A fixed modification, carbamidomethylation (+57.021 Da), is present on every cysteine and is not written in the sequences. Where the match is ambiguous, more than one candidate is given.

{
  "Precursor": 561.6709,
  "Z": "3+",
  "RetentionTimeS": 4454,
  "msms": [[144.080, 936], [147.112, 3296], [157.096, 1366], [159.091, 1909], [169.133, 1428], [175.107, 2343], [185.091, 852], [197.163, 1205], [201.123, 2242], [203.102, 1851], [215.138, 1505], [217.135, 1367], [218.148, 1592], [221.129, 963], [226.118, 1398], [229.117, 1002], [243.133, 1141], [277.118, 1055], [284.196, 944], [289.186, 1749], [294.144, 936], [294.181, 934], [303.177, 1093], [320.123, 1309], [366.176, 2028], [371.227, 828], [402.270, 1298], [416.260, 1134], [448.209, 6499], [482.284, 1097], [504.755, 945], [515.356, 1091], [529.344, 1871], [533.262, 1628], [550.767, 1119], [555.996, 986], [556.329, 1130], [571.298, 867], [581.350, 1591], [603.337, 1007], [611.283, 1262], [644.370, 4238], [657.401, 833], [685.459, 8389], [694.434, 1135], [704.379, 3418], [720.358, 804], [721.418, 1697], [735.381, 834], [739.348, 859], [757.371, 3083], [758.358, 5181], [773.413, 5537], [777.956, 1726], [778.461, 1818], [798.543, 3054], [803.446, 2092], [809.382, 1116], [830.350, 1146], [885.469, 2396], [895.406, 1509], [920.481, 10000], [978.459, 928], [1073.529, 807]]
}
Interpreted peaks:
685.459: y7
147.112: y1
757.371: b7
798.543: y8
885.469: b8
201.123: y2-NH3
778.461: y15^2+i
289.186: y3
777.956: y15^2
721.418: y14^2
218.148: y2
402.270: y4
556.329: p-NH3^3+i
515.356: y5
555.996: p-NH3^3
284.196: int IGL
571.298: b5
739.348: b7-H2O
371.227: b3
Candidates: {"KLEAEADKIGLLLAAK": 0.99}
Mods: none
Molecular formula: C76H135N19O23
Calculated mass: 1681.9978 Da
Cleavages seen: 12 of 15
Residues the ladder does not order: A4-E5, A6-D7, G10-L11
Probably co-isolated: DLHFEGMFK (2+), giving b2 229.117, y2 294.181, b3 366.176, y5 611.283, y6 758.358, b7 830.350, y7 895.406

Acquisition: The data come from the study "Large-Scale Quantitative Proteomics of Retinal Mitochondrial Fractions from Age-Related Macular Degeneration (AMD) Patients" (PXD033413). The sample was sourced from Homo sapiens. Experimental condition: material: retinal pigment epithelium, organelle-enriched fraction; clinical group: early AMD (Minnesota Grading System stage 2). Cleaved with trypsin. What were the spectra measured on? Orbitrap Fusion Lumos.